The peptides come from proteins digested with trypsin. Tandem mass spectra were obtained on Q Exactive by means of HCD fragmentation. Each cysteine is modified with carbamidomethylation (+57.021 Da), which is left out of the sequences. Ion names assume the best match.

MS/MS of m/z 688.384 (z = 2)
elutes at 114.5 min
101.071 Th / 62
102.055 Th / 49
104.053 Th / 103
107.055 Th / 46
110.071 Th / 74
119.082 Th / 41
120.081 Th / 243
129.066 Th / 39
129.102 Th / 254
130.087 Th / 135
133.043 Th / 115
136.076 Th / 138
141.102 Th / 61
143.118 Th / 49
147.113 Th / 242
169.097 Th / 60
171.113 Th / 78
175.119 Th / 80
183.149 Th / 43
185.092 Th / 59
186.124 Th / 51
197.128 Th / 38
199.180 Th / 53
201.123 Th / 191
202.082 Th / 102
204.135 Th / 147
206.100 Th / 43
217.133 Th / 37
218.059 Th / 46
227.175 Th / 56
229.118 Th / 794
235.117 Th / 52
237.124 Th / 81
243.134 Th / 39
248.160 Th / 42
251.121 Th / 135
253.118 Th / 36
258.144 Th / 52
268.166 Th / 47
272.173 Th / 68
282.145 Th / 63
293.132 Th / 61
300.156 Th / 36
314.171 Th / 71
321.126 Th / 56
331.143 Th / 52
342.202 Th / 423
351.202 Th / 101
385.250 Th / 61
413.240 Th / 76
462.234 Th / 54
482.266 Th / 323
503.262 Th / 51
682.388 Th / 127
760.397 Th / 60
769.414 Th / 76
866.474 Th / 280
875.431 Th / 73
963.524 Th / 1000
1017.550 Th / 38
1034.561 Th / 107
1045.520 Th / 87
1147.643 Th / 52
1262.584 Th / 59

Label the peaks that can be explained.
102.055,E immonium
141.102,int(AP-CO)
169.097,int(AP)
175.119,y1
185.092,int(PS)
201.123,a2
229.118,b2
243.134,int(EL)
272.173,y2
282.145,int(PPS)
314.171,int(ELA)
342.202,b3
385.250,y3
413.240,b4
482.266,y9++
682.388,y6
769.414,y7
866.474,y8
963.524,y9
1034.561,y10
1147.643,y11

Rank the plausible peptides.
VELAPPSPAEIPR
Confidence in the match: confident